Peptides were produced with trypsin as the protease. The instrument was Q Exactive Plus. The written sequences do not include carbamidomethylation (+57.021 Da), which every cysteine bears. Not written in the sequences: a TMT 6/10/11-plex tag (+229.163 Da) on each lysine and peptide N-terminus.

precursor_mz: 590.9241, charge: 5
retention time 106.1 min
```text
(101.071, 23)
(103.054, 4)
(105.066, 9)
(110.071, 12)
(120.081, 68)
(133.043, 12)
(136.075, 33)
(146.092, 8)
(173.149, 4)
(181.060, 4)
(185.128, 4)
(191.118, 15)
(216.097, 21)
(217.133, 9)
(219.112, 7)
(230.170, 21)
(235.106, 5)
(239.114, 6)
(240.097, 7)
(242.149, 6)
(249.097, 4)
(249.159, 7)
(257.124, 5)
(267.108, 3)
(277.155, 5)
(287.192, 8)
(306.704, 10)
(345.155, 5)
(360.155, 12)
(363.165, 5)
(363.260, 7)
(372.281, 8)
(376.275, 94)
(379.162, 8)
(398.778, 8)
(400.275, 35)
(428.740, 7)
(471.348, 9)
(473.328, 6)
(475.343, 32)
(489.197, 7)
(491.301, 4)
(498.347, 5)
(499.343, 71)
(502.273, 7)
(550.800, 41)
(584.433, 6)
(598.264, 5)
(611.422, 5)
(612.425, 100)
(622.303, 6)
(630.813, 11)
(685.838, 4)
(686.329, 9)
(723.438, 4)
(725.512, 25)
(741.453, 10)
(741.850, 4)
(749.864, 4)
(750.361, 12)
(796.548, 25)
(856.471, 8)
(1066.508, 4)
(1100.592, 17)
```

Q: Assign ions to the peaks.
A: {"y1 +K": 376.275, "y2 +V": 475.343, "y3 2+ +H": 306.704, "y5 +DE": 856.471, "y5 2+": 428.740, "y6 2+ +F": 502.273, "y7 +P": 1100.592, "y7 2+": 550.800, "y8 2+ +C": 630.813, "b1 +G": 287.192, "b2 +L": 400.275, "b3 +V": 499.343, "b4 +L": 612.425, "b5 +I": 725.512, "b6 +A": 796.548, "y4-H2O": 723.438, "y8-NH3 2+": 622.303, "y9-H2O 2+": 685.838, "y9-NH3 2+": 686.329, "y10-H2O 2+": 749.864, "y10-NH3 2+": 750.361, "a2": 372.281, "a3": 471.348, "a4": 584.433, "internal IA": 185.128, "internal AF-CO": 191.118, "internal SQ": 216.097, "internal AF": 219.112, "internal FS": 235.106, "internal EH-CO": 239.114, "internal LQ": 242.149, "internal EH-H2O": 249.097, "internal YL-CO": 249.159, "internal QQ": 257.124, "internal EH": 267.108, "internal YL": 277.155, "internal FSQ-H2O": 345.155, "internal PFD": 360.155, "internal FSQ": 363.165, "internal SQY": 379.162, "internal PFDE": 489.197, "immonium Q": 101.071, "immonium H": 110.071, "immonium F": 120.081, "immonium C(cam)": 133.043, "immonium Y": 136.075, "intact tag": 230.170}

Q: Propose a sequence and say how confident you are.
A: GLVLIAFSQYLQQCPFDEHVK (99%)

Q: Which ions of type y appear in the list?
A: y1, y2, y3, y5, y6, y7 and y8.